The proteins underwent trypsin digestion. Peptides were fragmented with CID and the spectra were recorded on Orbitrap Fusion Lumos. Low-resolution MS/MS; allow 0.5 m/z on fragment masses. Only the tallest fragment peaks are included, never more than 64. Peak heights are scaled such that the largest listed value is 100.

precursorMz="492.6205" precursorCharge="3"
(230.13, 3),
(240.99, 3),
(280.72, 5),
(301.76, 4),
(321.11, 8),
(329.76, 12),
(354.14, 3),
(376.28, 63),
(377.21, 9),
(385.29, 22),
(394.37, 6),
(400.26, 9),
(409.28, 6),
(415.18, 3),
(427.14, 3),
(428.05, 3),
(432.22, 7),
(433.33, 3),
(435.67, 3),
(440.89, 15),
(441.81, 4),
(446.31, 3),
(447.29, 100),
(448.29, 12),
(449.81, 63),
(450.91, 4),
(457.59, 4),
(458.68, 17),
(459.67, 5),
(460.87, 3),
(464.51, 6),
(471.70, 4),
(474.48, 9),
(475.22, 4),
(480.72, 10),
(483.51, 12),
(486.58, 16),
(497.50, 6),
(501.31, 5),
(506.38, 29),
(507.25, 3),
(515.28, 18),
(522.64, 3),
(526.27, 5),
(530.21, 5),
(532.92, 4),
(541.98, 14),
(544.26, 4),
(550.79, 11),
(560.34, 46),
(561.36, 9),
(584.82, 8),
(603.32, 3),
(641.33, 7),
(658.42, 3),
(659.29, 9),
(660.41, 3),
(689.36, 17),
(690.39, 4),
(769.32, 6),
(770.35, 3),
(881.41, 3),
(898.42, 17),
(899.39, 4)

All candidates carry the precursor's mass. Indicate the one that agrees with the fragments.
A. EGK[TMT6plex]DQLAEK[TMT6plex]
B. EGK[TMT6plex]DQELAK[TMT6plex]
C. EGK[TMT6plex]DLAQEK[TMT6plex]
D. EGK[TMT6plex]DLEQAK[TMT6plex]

The peptide is EGK[TMT6plex]DQELAK[TMT6plex] (B).

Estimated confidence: near certain, 99%
Annotation:
y1 376.28
y2 447.29
y3 560.34
y4 689.36
y5 2+ 409.28
b3 544.26
b4 659.29
b6 2+ 458.68
b7 2+ 515.28
b8 2+ 550.79
y5-H2O 2+ 400.26
b3-H2O 526.27
b4-H2O 641.33
b4-H2O 2+ 321.11
b5-H2O 769.32
b5-H2O 2+ 385.29
b6-H2O 898.42
b7-H2O 2+ 506.38
b8-H2O 2+ 541.98
y8 3+ or b6-H2O 2+ 449.81
parent-H2O 3+ 486.58
y1 isotope 377.21
y2 isotope 448.29
y3 isotope 561.36
b4 isotope 660.41
y4 isotope 690.39